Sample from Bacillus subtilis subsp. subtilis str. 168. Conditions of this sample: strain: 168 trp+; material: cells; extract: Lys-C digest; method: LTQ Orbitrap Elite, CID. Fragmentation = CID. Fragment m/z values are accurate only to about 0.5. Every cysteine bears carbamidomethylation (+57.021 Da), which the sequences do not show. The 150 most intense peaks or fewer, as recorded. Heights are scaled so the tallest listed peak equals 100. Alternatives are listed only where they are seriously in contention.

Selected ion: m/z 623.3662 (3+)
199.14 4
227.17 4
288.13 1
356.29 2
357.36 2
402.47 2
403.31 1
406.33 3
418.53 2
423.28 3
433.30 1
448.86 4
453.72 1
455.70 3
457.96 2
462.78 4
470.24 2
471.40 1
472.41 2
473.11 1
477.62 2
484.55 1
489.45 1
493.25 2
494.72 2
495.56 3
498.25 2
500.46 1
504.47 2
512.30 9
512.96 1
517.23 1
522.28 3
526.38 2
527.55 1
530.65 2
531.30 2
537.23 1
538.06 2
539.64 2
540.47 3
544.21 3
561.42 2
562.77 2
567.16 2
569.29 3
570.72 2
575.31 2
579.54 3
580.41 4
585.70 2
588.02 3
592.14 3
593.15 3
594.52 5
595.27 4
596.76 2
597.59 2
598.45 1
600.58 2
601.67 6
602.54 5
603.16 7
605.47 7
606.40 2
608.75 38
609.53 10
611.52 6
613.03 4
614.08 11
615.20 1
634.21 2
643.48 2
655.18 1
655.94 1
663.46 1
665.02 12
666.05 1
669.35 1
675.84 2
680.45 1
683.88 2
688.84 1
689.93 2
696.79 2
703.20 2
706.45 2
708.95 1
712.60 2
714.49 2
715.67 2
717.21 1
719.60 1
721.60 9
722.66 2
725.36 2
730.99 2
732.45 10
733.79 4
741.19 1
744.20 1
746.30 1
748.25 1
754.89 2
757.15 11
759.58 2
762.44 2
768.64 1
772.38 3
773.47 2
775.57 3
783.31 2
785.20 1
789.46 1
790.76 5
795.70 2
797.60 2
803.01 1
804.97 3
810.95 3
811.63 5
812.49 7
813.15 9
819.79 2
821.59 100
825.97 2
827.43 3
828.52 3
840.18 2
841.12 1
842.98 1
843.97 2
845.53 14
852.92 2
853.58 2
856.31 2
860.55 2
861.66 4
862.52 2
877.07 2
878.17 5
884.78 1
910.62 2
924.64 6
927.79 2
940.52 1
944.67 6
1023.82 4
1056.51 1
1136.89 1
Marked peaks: 227.17 [b2], 512.30 [b9++], 540.47 [b5], 665.02 [y11++], 714.49 [y6-H2O], 721.60 [y12++], 732.45 [y6], 757.15 [y13++], 811.63 [b7], 821.59 [y14++], 845.53 [y7], 861.66 [b15++], 878.17 [y15++], 924.64 [b8], 944.67 [y8], 1023.82 [b9]
First choice: LIEALDRIVLNEQTLK
Posterior probability: 0.99
Also possible: n/a
Calculated mass: 1867.0779 Da | Bonds covered: 10 of 15 | Taxon: Bacillus subtilis | Observed mass: 1867.077 Da | Order not shown by the fragments: D6-R7, N11-L15